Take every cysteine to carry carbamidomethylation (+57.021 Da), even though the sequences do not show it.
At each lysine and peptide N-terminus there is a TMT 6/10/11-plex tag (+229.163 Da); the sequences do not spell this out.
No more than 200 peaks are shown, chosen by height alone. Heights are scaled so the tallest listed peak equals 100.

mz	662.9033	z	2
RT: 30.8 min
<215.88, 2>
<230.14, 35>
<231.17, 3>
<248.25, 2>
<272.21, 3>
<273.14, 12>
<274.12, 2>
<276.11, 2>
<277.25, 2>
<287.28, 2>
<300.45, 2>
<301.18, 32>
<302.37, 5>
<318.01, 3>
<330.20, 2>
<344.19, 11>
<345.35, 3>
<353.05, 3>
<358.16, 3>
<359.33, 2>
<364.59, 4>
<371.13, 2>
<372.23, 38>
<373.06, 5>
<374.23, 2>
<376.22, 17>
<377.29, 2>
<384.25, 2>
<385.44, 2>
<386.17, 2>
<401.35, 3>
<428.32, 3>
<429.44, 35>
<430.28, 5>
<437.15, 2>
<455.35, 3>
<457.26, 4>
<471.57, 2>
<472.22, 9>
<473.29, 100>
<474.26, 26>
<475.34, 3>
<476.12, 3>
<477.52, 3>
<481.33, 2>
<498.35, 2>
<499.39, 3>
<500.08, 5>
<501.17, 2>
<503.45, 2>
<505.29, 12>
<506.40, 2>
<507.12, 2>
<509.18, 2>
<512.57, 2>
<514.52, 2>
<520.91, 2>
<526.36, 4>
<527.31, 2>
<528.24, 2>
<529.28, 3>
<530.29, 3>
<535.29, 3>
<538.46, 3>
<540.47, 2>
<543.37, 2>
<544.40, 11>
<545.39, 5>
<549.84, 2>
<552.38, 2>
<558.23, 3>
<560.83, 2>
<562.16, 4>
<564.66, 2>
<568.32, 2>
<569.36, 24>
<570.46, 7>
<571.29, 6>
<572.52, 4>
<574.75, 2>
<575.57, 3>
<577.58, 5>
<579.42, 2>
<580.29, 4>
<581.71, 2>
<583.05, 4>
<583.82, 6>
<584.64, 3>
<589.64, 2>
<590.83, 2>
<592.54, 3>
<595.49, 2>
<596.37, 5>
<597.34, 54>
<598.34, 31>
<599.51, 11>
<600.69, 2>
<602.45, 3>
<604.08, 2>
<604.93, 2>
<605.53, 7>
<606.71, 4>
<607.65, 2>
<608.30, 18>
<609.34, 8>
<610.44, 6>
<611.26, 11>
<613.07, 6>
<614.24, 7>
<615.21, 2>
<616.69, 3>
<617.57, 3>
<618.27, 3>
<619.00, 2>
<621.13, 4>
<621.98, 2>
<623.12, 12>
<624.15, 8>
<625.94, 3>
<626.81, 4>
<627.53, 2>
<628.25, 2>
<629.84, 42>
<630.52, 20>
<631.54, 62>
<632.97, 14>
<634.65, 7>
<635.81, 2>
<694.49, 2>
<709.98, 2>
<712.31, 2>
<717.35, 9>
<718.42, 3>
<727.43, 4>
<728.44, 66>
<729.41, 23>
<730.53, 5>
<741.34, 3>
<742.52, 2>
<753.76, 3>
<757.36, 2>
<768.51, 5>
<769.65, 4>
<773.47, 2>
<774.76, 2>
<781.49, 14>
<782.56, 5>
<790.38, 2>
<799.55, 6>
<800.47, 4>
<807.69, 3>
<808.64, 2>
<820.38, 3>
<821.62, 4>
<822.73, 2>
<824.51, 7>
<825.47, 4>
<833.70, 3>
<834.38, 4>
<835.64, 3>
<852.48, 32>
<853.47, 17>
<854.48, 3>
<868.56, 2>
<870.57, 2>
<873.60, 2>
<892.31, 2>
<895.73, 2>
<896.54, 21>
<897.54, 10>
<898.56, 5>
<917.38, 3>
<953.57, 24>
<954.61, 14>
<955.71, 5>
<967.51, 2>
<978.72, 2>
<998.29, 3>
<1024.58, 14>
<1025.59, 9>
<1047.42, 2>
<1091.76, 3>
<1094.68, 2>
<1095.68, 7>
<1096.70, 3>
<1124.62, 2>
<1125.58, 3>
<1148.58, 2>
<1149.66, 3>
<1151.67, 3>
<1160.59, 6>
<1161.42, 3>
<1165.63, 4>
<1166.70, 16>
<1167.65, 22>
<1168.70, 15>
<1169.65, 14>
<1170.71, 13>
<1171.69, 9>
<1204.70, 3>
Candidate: AAGPAPSAPK
P(correct): 99%
Modifications: only the fixed ones
Mass error: +0.3 ppm
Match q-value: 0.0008
Observed mass: 1323.792 Da
Order not fixed by the main ion series: none
Assignments: y2 473.29, y5 728.44, y4 631.54, b5 597.34, b2 372.23, b3 429.44, b8 852.48, b1 301.18, y2 M+1 474.26, y8 953.57, a5 569.36, y5 M+1 729.41, y7 896.54, y1 376.22, b8 M+1 853.47, y8 M+1 954.61, b7 or y6-H2O 781.49, y9 1024.58, a1 273.14, y3 544.40, a2 344.19, y7 M+1 897.54, y9 M+1 1025.59, y6 799.55, b2 M+1 373.06, y3 M+1 545.39, b3 M+1 430.28, y2-H2O 455.35, a3 401.35, a4 498.35, y1 M+1 377.29

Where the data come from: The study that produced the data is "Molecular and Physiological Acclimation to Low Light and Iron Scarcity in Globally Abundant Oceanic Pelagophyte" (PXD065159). This one is from Pelagomonas calceolata. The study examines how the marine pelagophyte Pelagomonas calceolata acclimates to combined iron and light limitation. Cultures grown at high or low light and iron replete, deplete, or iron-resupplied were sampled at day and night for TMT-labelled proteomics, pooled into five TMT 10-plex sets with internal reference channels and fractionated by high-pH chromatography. Sample conditions: strain: CCMP1756; material: cells; medium: Aquil synthetic seawater; mixed conditions: iron replete, deplete and resupply at high and low light, day and night, plus pooled reference; fraction: 9. For digestion, trypsin was used. Acquisition details: instrument LTQ Orbitrap Velos, fragmentation CID. Fragment masses are of low resolution, good to about 0.5 m/z.